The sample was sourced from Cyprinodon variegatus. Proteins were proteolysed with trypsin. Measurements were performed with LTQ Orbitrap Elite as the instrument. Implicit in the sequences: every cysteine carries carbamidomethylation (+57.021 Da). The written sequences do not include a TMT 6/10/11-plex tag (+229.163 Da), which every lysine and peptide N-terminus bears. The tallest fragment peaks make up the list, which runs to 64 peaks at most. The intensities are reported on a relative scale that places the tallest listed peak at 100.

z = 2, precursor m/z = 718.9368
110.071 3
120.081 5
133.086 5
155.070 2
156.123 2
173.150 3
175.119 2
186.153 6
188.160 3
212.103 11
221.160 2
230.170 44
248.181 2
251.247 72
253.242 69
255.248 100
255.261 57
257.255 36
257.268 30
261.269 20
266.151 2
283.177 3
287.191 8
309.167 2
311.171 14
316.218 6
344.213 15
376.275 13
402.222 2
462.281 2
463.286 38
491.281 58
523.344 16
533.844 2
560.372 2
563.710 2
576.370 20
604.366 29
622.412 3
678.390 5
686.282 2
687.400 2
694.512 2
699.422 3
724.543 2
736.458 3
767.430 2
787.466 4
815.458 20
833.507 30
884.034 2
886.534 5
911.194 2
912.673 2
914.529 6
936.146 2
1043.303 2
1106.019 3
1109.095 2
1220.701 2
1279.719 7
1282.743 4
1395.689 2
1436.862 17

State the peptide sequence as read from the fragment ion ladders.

Precursor: m/z 718.9368; charge: 2+; neutral mass: 1435.859 Da.

y series, read from the C-terminus, beginning at water plus a proton (19.018):
y1 376.275: +357.257 = K(+229.16)
y2 523.344: +147.069 = F
y3 622.412: +99.068 = V
y4 736.458: +114.046 = N
y5 833.507: +97.049 = P
Going from the last y ion to the whole peptide (MH+): 603.36 = an unassigned stretch

Here is the b series, read from the N-terminus and starting from a proton (1.007):
b1 287.191: +286.184 = G with the terminal +229.16
b2 344.213: +57.022 = G
b3 491.281: +147.068 = F
b4 604.366: +113.085 = L/I
b6 815.458: +211.092 = a gap that may be N + P (this step gives no order)
b7 914.529: +99.071 = V
Gap from the last b ion to MH+ - H2O: 504.33 = a gap that may be F + K(+229.16) (this step gives no order)

The matched peptide reads GGFLPNVFK and has a calculated mass of 1435.859 Da. These steps cannot tell L from I.

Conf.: high, 99%
Peak assignments: 491.281 = b3; 230.170 = cleaved tag; 463.286 = a3; 833.507 = y5; 604.366 = b4; 576.370 = a4; 815.458 = b6; 1436.862 = p; 523.344 = y2; 344.213 = b2; 311.171 = internal-PNV; 376.275 = y1; 287.191 = b1; 316.218 = a2; 914.529 = b7; 120.081 = F immonium; 886.534 = a7; 787.466 = a6; 622.412 = y3; 736.458 = y4